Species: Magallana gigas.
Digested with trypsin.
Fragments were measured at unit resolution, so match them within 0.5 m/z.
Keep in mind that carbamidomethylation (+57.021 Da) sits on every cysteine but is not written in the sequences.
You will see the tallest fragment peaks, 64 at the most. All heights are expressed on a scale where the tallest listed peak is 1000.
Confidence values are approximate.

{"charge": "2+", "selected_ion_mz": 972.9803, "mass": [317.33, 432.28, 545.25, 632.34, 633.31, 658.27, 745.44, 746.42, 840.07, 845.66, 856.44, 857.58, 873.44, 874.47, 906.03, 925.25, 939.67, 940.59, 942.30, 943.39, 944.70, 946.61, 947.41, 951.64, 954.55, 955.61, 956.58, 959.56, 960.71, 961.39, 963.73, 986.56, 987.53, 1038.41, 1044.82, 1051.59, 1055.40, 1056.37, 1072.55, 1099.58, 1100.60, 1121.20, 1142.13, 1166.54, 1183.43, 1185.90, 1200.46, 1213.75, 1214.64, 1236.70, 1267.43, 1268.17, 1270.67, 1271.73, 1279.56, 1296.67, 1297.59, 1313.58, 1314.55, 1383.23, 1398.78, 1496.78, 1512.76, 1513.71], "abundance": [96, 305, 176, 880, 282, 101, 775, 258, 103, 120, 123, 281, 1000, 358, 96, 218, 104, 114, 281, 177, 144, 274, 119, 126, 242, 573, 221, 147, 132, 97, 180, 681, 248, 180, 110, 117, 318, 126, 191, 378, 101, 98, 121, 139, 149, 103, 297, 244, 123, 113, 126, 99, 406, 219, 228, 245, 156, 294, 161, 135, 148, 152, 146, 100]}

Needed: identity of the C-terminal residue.
R (arginine).

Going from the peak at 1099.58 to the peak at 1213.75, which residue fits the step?
Peak-to-peak difference 114.17; matches asparagine (N), residue mass 114.04.

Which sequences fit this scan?
ACSNNQGNLLQLSIDAAR (near certain, 99%)

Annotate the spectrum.
432.28: y4; 545.25: y5; 632.34: y6; 633.31: y6 iso1; 658.27: b6-NH3; 745.44: y7; 746.42: y7 iso1; 856.44: y8-NH3; 857.58: y16^2+; 873.44: y8; 874.47: y8 iso1; 942.30: b9-NH3; 943.39: b9-NH3 iso1; 986.56: y9; 987.53: y9 iso1; 1055.40: b10-NH3; 1056.37: b10-NH3 iso1; 1072.55: b10; 1099.58: y10; 1100.60: y10 iso1; 1183.43: b11-NH3; 1200.46: b11; 1213.75: y11; 1214.64: y11 iso1; 1270.67: y12; 1271.73: y12 iso1; 1296.67: b12-NH3; 1297.59: b12-NH3 iso1; 1313.58: b12; 1314.55: b12 iso1; 1398.78: y13; 1496.78: b14-NH3; 1512.76: y14

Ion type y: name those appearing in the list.
y4, y5, y6, y7, y8, y9, y10, y11, y12, y13, y14 and y16.

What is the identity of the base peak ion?
For m/z 873.44, the assignment is y8: the last 8 residues (QLSIDAAR), charge 1+.